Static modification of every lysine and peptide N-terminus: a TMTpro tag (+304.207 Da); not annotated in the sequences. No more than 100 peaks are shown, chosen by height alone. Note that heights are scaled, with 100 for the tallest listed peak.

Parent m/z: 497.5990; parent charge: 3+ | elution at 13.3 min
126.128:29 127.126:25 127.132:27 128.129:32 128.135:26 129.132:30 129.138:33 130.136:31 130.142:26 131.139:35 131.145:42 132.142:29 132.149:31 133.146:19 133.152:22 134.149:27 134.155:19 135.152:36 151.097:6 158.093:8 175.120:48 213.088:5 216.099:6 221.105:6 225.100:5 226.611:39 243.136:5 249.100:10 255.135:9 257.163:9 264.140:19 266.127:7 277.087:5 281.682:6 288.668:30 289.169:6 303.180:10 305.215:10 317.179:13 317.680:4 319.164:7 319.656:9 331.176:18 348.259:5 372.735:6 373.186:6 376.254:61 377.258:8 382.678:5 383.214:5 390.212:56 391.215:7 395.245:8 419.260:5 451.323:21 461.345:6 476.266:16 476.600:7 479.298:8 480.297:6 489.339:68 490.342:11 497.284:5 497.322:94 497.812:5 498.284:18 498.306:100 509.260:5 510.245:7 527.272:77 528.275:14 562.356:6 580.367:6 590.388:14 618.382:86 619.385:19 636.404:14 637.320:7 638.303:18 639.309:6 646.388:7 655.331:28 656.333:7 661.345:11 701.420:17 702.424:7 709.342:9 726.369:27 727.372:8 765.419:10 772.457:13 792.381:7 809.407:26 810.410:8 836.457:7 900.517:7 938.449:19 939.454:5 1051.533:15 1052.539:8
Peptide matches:
  ALEM[+15.9949]AQHSQR [near certain, 99%]
Modified residues: oxidation on M4
Calculated mass: 1489.7632 Da
Precursor error: +8.0 ppm
Explained intensity: 74%
Bonds covered: 9 of 9
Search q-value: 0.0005
Protein match: Serine/threonine-protein kinase BRSK1 (Brsk1, Q5RJI5)
Observed mass: 1489.775 Da
Residues whose order the peaks leave open: none
Peak assignments:
- b3, 618.382
- y4, 527.272
- b2, 489.339
- b1, 376.254
- y3, 390.212
- y1, 175.120
- reporter, 131.145
- reporter, 135.152
- reporter, 131.139
- reporter, 129.138
- reporter, 128.129
- reporter, 130.136
- reporter, 132.149
- reporter, 129.132
- reporter, 126.128
- reporter, 132.142
- y5, 655.331
- y6, 726.369
- reporter, 134.149
- reporter, 127.132
- y7-CH4SO, 809.407
- reporter, 128.135
- reporter, 130.142
- reporter, 127.126
- reporter, 133.152
- b3 13C, 619.385
- y8-CH4SO, 938.449
- reporter, 133.146
- y4 2+, 264.140
- reporter, 134.155
- y5-NH3, 638.303
- b4-CH4SO, 701.420
- prec-CH4SO 3+, 476.266
- y9-CH4SO, 1051.533
- y4 13C, 528.275
- a3, 590.388
- b5-CH4SO, 772.457
- b2 13C, 490.342
- y2, 303.180
- b4, 765.419
- cleaved tag, 305.215
- y4-H2O 2+, 255.135
- y5-NH3 2+, 319.656
- y6-NH3, 709.342
- y1-NH3, 158.093
- y6 13C, 727.372
- y7-CH4SO 13C, 810.410
- b1 13C, 377.258
- y9-CH4SO 13C, 1052.539
- QH internal, 266.127
- prec-CH4SO 3+ 13C, 476.600
- b5, 836.457
- y5-H2O, 637.320
- y4-NH3, 510.245
- b6-CH4SO, 900.517
- y5 13C, 656.333
- b4-CH4SO 13C, 702.424
- y5-H2O 2+, 319.164
- y3 13C, 391.215
- a2, 461.345
- SQ internal, 216.099
- y3-NH3, 373.186
- y5-NH3 13C, 639.309
- y4-H2O, 509.260
- y8-CH4SO 13C, 939.454
- EM[+15.9949] internal, 277.087
- a1, 348.259
- HS internal, 225.100
- LE internal, 243.136

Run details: The sample originates from Mus musculus. The sample: run type: fraction series; material: neocortex; fraction: basic pH fraction 64. Enzyme: trypsin. Instrument used: Orbitrap Exploris 480. Fragmentation used: HCD.